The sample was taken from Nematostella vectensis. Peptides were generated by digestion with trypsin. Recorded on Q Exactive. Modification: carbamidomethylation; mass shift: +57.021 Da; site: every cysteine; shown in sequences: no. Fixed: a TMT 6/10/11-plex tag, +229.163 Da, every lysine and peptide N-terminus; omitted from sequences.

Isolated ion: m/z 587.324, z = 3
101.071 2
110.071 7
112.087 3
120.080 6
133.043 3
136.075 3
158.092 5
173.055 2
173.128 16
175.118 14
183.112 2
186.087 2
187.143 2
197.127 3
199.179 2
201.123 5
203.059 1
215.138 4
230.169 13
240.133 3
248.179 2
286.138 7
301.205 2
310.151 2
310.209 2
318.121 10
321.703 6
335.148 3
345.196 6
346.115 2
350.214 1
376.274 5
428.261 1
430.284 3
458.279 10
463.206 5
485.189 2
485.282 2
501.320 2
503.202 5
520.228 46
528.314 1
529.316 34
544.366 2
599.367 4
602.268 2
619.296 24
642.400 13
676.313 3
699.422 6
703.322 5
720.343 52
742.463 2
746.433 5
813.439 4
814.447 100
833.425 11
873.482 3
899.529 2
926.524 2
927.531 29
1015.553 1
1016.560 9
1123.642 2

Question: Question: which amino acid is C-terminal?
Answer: R, arginine.

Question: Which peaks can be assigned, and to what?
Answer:
175.118	y1 +R
335.148	y2 +C
463.206	y3 +Q
520.228	y4 +G
619.296	y5 +V
310.151	y5^2
720.343	y6 +T
833.425	y7 +I
345.196	b1 +D
458.279	b2 +I
529.316	b3 +A
642.400	b4 +L
699.422	b5 +G
814.447	b6 +D
927.531	b7 +L
158.092	y1-17
318.121	y2-17
503.202	y4-17
602.268	y5-17
703.322	y6-17
1123.642	b9-18
430.284	a2
501.320	a3
173.055	GD internal
173.128	TV-28 internal
183.112	TV-18 internal
186.087	GQ internal
187.143	IT-28 internal
197.127	IT-18 internal
201.123	TV internal
215.138	IT internal
286.138	LGD internal
346.115	GQC internal
101.071	imm Q
112.087	imm R-17
133.043	imm C(cam)
230.169	intact tag

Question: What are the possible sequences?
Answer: DIALGDLITVGQCR
Probability: 99%

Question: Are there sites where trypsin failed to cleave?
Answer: No, none.

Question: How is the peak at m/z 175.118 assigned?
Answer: The m/z 175.118 peak is y1, meaning the last residue (R), charge 1+.

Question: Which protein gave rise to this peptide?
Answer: Small ribosomal subunit protein uS17 (NEMVEDRAFT_v1g239074, A7RL80), residues 117 to 130.

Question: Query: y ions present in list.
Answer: y1, y2, y3, y4, y5, y6 and y7.